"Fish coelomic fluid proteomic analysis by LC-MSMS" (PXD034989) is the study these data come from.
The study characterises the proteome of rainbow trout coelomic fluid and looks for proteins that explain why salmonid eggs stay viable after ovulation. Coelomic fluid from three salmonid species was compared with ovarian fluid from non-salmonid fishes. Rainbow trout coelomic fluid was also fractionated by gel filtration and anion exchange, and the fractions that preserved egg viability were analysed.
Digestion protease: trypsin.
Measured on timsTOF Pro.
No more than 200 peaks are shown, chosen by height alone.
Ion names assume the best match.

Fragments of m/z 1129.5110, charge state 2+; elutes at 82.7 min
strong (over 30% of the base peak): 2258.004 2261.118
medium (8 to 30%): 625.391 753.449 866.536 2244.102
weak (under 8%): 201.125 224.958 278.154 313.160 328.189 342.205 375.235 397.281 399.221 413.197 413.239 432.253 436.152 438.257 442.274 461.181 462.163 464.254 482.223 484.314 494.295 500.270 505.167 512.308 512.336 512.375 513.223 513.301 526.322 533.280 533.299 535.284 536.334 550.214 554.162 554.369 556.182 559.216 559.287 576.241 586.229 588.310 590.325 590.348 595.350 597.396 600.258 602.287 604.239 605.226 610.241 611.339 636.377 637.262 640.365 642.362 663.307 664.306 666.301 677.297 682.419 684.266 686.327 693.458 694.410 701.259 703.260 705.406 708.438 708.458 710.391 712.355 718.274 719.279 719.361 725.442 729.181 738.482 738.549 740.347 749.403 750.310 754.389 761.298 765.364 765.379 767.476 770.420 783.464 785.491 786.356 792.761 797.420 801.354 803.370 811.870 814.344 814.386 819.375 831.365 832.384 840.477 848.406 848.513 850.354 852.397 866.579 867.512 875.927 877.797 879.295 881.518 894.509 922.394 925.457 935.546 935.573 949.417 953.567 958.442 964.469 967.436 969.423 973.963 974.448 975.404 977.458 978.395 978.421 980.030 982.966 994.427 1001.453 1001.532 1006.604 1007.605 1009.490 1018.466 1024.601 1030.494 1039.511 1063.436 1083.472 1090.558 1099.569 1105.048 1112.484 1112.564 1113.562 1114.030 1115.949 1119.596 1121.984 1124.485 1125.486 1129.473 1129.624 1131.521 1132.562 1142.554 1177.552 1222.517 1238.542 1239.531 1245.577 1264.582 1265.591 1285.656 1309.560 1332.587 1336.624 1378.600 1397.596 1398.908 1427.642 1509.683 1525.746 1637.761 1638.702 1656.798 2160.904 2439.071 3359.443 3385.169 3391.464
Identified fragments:
y2 278.15
y4 464.25
b5 505.17
a6 576.24
b6-H2O 586.23
b6 604.24
b7-NH3 701.26
b7 718.27
y6 765.36
a8 803.37
b8-NH3 814.34
y14-NH3^2 819.38
b8 831.37
y7 852.40
b9 994.43
b10-H2O 1063.44
y10 1177.55
y11 1264.58
y11 isotope 1265.59
y12 1427.64
y14-NH3 1637.76
p 2258.00
Possible peptides:
- AGESC[+57.0215]VNLYSPDLSWDSVMK - 90%
Elemental formula: C97H148N24O34S2; Monoisotopic mass: 2257.0031 Da; Matched intensity: 24%; Cleavages seen: 10 of 19; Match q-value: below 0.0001; Source protein: Gamma-interferon-inducible lysosomal thiol reductase (ifi30a, A0A8C9XHA5); Observed mass: 2257.007 Da; Residues the ladder does not order: A1-C5, P11-L13, W15-D16, S17-V18, M19-K20